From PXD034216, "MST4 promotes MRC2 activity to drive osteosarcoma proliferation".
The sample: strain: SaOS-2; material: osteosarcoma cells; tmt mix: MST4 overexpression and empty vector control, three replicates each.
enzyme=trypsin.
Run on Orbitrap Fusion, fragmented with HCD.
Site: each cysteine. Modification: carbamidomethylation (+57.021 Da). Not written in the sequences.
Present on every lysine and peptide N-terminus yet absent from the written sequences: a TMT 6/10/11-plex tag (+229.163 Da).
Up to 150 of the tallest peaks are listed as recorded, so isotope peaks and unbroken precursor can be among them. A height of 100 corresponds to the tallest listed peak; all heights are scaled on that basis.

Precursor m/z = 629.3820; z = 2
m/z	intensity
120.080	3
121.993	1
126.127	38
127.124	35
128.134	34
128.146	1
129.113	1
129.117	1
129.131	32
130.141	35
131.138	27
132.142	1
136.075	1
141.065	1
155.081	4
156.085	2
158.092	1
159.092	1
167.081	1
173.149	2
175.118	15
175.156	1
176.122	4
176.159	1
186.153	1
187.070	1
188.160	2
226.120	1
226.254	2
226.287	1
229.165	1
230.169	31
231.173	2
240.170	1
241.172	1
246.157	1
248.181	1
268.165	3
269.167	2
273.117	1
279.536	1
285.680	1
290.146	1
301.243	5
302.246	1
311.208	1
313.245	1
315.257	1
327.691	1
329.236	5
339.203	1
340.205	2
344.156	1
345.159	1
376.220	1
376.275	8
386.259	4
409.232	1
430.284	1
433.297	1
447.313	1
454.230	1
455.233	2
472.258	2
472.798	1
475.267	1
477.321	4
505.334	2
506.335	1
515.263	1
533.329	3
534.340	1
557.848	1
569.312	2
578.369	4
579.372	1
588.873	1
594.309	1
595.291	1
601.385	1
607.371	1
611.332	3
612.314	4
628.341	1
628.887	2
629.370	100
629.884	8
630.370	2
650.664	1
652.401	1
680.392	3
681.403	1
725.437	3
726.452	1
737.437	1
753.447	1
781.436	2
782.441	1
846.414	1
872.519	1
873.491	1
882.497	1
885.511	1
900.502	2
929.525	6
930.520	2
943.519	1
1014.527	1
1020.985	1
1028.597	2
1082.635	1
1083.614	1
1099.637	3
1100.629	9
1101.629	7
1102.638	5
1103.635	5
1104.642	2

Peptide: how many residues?
It contains 7 residues.

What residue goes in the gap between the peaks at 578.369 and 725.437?
Observed difference: 147.068. Matching residue: phenylalanine (F). Residue mass: 147.068.

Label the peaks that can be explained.
126.13 is tag reporter | 130.14 is tag reporter | 127.12 is tag reporter | 128.13 is tag reporter | 129.13 is tag reporter | 230.17 is whole tag | 131.14 is tag reporter | 376.28 is y1+ | 929.53 is y6+ | 301.24 is a1+ | 329.24 is b1+ | 578.37 is y3+ | 386.26 is b2+ | 477.32 is y2+ | 533.33 is b3+ | 725.44 is y4+ | 680.39 is b4+ | 120.08 is imm. F | 781.44 is b5+ | 505.33 is a3+ | 231.17 is whole tag iso1 | 930.52 is y6+ iso1 | 872.52 is y5+ | 652.40 is a4+ | 882.50 is b6+ | 579.37 is y3+ iso1 | 132.14 is tag reporter iso1 | 753.45 is a5+ | 782.44 is b5+ iso1 | 302.25 is a1+ iso1 | 506.34 is a3+ iso1

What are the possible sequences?
VGFFTTK, very high

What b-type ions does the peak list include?
b1, b2, b3, b4, b5 and b6.

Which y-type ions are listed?
y1, y2, y3, y4, y5 and y6.